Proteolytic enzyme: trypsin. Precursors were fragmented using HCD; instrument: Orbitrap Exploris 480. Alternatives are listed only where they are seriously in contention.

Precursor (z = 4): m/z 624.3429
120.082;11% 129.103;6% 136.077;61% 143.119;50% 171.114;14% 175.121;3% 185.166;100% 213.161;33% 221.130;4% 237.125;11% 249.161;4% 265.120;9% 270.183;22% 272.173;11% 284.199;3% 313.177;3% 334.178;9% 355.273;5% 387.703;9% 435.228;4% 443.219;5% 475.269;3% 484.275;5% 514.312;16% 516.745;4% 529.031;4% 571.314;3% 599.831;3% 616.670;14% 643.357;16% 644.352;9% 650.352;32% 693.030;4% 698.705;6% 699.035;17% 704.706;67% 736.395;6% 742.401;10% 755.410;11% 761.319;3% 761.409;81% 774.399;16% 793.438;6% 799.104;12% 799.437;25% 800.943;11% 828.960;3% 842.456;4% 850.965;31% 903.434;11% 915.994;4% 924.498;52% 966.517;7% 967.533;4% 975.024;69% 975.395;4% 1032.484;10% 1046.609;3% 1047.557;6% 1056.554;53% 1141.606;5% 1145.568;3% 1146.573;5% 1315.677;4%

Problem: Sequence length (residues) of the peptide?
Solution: 21 amino acid residues.

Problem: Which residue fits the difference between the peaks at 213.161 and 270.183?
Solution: They sit 57.022 apart, and that matches glycine (G) (residue mass 57.021).

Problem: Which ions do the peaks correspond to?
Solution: y1 +R at 175.121; y2 +P at 272.173; y4 +NK at 514.312; y5 +E at 643.357; y6 +M at 774.399; y6^2+ at 387.703; y7 +E at 903.434; y8 +E at 1032.484; y8^2+ at 516.745; y9 +L at 1145.568; y11 +VA at 1315.677; y12^2+ +R at 736.395; y14^2+ +TK at 850.965; y15^2+ +F at 924.498; y15^3+ at 616.670; y16^2+ +T at 975.024; y16^3+ at 650.352; y17^2+ +Y at 1056.554; y17^3+ at 704.706; y18^3+ +I at 742.401; y19^2+ +G at 1141.606; y19^3+ at 761.409; y20^3+ +L at 799.104; b2 +VL at 213.161; b3 +G at 270.183; b18^3+ at 699.035; y5-H2O^2+ at 313.177; y7-H2O^2+ at 443.219; y14-NH3^2+ at 842.456; y15-NH3^2+ at 915.994; y16-NH3^2+ at 966.517; y17-H2O^2+ at 1047.557; a2 at 185.166; internal LG-CO at 143.119; internal LG at 171.114; internal YT-CO at 237.125; internal YT at 265.120; internal LGI at 284.199; internal GIY at 334.178; internal GIYT at 435.228; Imm-F at 120.082; Imm-Y at 136.077; y20^3+ 13C at 799.437

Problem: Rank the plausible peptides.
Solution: VLGIYTFTKRVALEEMENKPR
Confidence in the match: 0.99

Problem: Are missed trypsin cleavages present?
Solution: Cleavage did not occur after K9 and R10; the total is 2.

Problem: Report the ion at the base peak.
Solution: The peak at m/z 185.166 comes from a2, that is, the first 2 residues (VL), charge 1+, minus CO.